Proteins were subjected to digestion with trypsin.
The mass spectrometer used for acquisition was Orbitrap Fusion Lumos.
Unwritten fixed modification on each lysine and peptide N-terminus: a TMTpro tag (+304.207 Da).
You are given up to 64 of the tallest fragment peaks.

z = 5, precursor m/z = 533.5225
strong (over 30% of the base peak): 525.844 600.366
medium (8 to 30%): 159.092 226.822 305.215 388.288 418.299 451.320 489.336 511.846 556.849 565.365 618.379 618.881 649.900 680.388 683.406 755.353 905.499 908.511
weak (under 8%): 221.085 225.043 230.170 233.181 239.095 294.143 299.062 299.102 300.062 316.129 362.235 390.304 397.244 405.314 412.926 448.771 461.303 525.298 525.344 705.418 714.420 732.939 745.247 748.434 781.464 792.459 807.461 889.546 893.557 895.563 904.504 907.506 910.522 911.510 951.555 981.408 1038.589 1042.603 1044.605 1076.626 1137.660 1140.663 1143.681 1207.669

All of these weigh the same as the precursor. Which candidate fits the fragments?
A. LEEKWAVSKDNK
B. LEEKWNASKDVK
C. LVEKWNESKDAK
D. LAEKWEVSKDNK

The answer is D, LAEKWEVSKDNK.

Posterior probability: 0.98
Fragment matches:
imm. W 159.092
intact tag 305.215
int(WE) 316.129
a1 390.304
b1 418.299
y1 451.320
b2 489.336
b4²⁺ 525.844
y4²⁺ 556.849
y2 565.365
y5²⁺ 600.366
b3 618.379
b5²⁺ 618.881
y6²⁺ 649.900
y3 680.388
b6²⁺ 683.406
y7-H2O²⁺ 705.418
y7²⁺ 714.420
b7²⁺ 732.939
int(EKW) 748.434
y8²⁺ 807.461